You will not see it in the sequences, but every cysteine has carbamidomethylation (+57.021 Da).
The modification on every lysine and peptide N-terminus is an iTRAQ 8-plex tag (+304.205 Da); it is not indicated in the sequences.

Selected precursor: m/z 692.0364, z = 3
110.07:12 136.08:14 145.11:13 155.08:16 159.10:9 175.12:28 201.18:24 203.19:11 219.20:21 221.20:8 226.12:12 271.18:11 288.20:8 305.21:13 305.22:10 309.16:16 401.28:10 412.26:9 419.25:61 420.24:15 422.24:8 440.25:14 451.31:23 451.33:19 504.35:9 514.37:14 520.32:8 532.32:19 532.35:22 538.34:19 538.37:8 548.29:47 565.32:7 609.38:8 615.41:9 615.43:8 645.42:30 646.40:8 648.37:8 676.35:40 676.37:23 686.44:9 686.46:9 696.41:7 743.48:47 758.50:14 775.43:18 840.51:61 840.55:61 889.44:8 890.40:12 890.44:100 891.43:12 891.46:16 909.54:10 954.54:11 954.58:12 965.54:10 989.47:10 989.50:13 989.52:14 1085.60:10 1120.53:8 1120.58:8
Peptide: NEQVDVMNPGATLILR (confident, 99%)
Monoisotopic mass: 2073.1195 Da; Precursor error: -15.5 ppm; Cleavages seen: 14 of 15
Matched peaks: 288.20 = y(2), 401.28 = y(3), 514.37 = y(4), 615.43 = y(5), 686.46 = y(6), 743.48 = y(7), 840.55 = y(8), 954.58 = y(9), 1085.60 = y(10), 419.25 = b(1), 548.29 = b(2), 676.35 = b(3), 775.43 = b(4), 890.44 = b(5), 989.52 = b(6), 1120.58 = b(7), 412.26 = y(8)-NH3++, 648.37 = a(3), 440.25 = int PGATL, 305.21 = cleaved tag

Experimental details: The sample was prepared from Arachis hypogaea. The sample: run type: fraction series; material: shell; extract: high-pH reversed-phase peptide fraction; itraq channels: mixed treatment conditions. Digestion was done with trypsin. Spectra from TripleTOF 5600.